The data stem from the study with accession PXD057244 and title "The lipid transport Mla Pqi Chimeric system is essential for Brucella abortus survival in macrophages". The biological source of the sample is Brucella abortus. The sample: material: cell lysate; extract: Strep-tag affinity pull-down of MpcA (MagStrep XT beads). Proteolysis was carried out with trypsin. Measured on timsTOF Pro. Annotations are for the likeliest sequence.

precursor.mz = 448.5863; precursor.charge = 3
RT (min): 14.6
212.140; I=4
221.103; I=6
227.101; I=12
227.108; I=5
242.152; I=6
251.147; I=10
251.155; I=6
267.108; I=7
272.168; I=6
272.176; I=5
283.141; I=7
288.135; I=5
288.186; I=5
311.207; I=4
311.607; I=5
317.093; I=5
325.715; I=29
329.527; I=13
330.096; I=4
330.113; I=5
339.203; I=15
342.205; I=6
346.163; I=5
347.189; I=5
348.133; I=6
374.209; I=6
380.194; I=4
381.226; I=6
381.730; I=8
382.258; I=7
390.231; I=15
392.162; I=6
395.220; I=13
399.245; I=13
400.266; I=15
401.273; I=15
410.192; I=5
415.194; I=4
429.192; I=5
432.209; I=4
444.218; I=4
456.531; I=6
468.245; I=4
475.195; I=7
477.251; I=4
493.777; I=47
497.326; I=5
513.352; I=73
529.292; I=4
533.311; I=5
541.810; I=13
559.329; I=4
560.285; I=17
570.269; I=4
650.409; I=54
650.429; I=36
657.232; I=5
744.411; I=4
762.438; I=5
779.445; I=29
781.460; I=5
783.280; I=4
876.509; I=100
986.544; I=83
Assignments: 227.101 b2 | 242.152 int. LQ | 267.108 int. EH | 272.176 y2 | 339.203 int. PLQ | 380.194 int. EHI | 381.226 y6-H2O++ | 382.258 y3-H2O | 390.231 y6++ | 400.266 y3 | 468.245 b4 | 493.777 y8-H2O++ | 513.352 y4 | 559.329 y9++ | 650.409 y5 | 762.438 y6-NH3 | 779.445 y6 | 876.509 y7 | 986.544 y8-H2O
First choice: EPLQPEHIKPR (confident, 99%)
Modified residues: none; Elemental formula: C60H98N18O17; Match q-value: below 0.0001; Species: Brucella abortus; Residues the ladder does not order: E1-P2, L3-Q4, P10-R11